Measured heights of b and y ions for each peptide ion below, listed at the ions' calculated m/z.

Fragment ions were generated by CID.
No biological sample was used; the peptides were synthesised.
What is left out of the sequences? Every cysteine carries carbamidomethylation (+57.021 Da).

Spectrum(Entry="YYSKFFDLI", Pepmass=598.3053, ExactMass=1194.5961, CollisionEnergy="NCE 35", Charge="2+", mz=np.array([245.186, 327.134, 360.213, 414.166, 435.242, 476.216, 507.281, 532.758, 542.261, 654.350, 689.329, 782.445, 836.398, 869.477, 951.425, 1032.540, 1064.509]), I=np.array([13.0, 28.0, 6.0, 6.0, 1.0, 5.0, 5.0, 42.0, 6.0, 4.0, 7.0, 8.0, 13.0, 100.0, 19.0, 5.0, 31.0]), label=["y2", "b2", "y3", "b3", "y7^2", "b7^2", "y4", "b8^2", "b4", "y5", "b5", "y6", "b6", "y7", "b7", "y8", "b8"])

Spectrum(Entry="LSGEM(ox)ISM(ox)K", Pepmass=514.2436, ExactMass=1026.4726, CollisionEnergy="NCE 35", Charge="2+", mz=np.array([201.123, 258.145, 294.148, 321.153, 381.180, 385.675, 387.187, 414.186, 457.702, 494.264, 534.223, 641.300, 647.307, 734.339, 770.342, 827.364, 881.374, 914.396]), I=np.array([22.0, 1.0, 7.0, 2.0, 39.0, 1.0, 9.0, 25.0, 41.0, 15.0, 5.0, 24.0, 16.0, 3.0, 9.0, 100.0, 9.0, 31.0]), label=["b2", "b3", "y2", "y5^2", "y3", "y6^2", "b4", "y7^2", "y8^2", "y4", "b5", "y5", "b6", "b7", "y6", "y7", "b8", "y8"])

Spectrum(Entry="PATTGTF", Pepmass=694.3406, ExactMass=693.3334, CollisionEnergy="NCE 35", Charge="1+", mz=np.array([267.134, 270.145, 324.155, 371.193, 425.203, 428.214, 526.251, 529.262, 597.288]), I=np.array([7.6, 17.0, 7.6, 26.4, 9.4, 20.8, 47.2, 100.0, 9.4]), label=["y2", "b3", "y3", "b4", "y4", "b5", "y5", "b6", "y6"])

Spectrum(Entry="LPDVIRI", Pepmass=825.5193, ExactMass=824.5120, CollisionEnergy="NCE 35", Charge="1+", mz=np.array([288.203, 326.171, 401.287, 425.239, 500.355, 538.324, 615.382, 694.425, 712.435]), I=np.array([2.0, 2.0, 2.0, 6.0, 67.0, 4.0, 36.0, 26.0, 100.0]), label=["y2", "b3", "y3", "b4", "y4", "b5", "y5", "b6", "y6"])

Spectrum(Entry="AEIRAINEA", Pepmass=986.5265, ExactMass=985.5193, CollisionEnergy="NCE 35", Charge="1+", mz=np.array([470.272, 654.393, 768.436, 786.447, 897.479, 915.489]), I=np.array([4.0, 2.0, 6.0, 100.0, 14.0, 15.0]), label=["b4", "b6", "b7", "y7", "b8", "y8"])

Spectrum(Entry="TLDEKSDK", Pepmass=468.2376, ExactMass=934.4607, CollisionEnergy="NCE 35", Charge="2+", mz=np.array([147.113, 215.139, 262.140, 294.155, 303.658, 330.166, 349.172, 361.172, 395.185, 417.714, 459.209, 477.267, 587.304, 606.309, 674.336, 721.336, 789.362, 834.420]), I=np.array([4.8, 16.9, 2.4, 2.4, 2.4, 7.2, 4.8, 14.5, 2.4, 15.7, 89.2, 6.0, 2.4, 15.7, 2.4, 100.0, 13.3, 2.4]), label=["y1", "b2", "y2", "b5^2", "y5^2", "b3", "y3", "y6^2", "b7^2", "y7^2", "b4", "y4", "b5", "y5", "b6", "y6", "b7", "y7"])

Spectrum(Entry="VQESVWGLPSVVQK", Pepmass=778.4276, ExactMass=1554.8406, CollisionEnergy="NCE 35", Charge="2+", mz=np.array([228.134, 357.177, 414.253, 444.209, 473.308, 543.277, 600.343, 657.393, 664.864, 729.357, 770.477, 786.378, 827.499, 899.462, 996.515, 1013.578, 1182.615, 1281.684]), I=np.array([9.5, 14.3, 9.5, 14.3, 9.5, 81.0, 4.8, 33.3, 4.8, 85.7, 38.1, 4.8, 19.0, 100.0, 9.5, 28.6, 23.8, 23.8]), label=["b2", "b3", "y8^2", "b4", "y4", "b5", "y11^2", "y6", "y12^2", "b6", "y7", "b7", "y8", "b8", "b9", "y9", "b11", "b12"])

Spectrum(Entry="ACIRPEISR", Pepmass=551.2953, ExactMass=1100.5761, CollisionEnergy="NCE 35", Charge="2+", mz=np.array([175.119, 232.075, 251.134, 262.151, 345.159, 375.235, 379.219, 420.723, 435.761, 464.239, 501.260, 504.278, 515.777, 598.313, 601.330, 727.356, 757.432, 840.440, 927.472]), I=np.array([22.0, 24.0, 1.0, 6.0, 5.0, 57.0, 4.0, 1.0, 30.0, 3.0, 42.0, 5.0, 3.0, 4.0, 100.0, 80.0, 2.0, 29.0, 37.0]), label=["y1", "b2", "b4^2", "y2", "b3", "y3", "y6^2", "b7^2", "y7^2", "b8^2", "b4", "y4", "y8^2", "b5", "y5", "b6", "y6", "b7", "b8"])

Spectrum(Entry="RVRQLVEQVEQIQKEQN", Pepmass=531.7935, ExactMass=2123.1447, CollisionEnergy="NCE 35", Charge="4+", mz=np.array([261.119, 323.661, 337.202, 370.224, 380.203, 413.239, 441.269, 444.233, 455.925, 493.619, 505.299, 508.754, 518.257, 554.833, 579.004, 619.354, 622.318, 646.315, 653.421, 664.704, 683.383, 739.926, 759.400, 803.955, 887.458]), I=np.array([2.0, 4.0, 1.0, 4.0, 10.0, 22.0, 2.0, 9.0, 29.0, 35.0, 19.0, 2.0, 15.0, 26.0, 2.0, 25.0, 19.0, 37.0, 3.0, 100.0, 65.0, 18.0, 12.0, 8.0, 4.0]), label=["y2", "y5^2", "b8^3", "b9^3", "y6^2", "b10^3", "b7^2", "y7^2", "b11^3", "b12^3", "b8^2", "y8^2", "y4", "b9^2", "b14^3", "b10^2", "y10^2", "y5", "b5", "b16^3", "b11^2", "b12^2", "y6", "b13^2", "y7"])